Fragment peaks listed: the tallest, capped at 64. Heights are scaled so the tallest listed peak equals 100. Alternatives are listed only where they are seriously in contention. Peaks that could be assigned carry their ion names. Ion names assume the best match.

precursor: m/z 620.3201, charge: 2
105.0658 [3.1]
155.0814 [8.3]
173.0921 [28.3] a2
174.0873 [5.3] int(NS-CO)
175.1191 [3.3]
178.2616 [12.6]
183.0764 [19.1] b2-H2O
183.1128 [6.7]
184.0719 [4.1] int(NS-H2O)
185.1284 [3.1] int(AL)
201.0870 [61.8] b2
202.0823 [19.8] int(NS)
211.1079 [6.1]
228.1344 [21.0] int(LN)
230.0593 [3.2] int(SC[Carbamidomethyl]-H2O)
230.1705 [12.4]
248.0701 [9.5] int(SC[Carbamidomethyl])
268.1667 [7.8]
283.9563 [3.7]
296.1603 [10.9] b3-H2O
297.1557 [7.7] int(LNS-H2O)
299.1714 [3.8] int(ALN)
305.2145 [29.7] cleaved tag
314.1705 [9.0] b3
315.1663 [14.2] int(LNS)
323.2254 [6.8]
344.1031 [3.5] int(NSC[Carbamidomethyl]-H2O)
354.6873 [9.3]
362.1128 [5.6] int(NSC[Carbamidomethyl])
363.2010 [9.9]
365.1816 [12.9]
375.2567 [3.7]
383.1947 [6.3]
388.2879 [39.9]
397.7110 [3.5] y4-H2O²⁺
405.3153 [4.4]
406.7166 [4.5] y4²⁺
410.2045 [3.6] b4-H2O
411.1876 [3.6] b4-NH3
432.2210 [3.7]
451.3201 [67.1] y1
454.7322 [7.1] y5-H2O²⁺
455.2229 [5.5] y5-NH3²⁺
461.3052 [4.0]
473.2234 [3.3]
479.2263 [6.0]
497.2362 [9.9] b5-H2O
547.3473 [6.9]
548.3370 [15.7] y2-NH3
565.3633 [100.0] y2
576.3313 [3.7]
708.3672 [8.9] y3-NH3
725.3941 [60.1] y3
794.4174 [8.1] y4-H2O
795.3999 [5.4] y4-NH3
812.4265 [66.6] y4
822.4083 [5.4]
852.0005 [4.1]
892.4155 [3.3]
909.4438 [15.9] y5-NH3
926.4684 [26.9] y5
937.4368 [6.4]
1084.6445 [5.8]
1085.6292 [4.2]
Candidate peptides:
* EALNSC[Carbamidomethyl]NK[TMTpro] (99%)
Elemental formula: C44[13C]7H87N13[15N]2O18S | Cleavages seen: 6 of 7 | Protein match: Nucleolin (Ncl, P09405)

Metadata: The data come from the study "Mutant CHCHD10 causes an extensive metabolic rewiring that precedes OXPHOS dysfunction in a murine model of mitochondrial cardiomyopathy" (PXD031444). Derived from Mus musculus. Sample conditions: material: heart. Protease for the digest: trypsin. The measurements used Orbitrap Fusion Lumos as the mass spectrometer and HCD for fragmentation.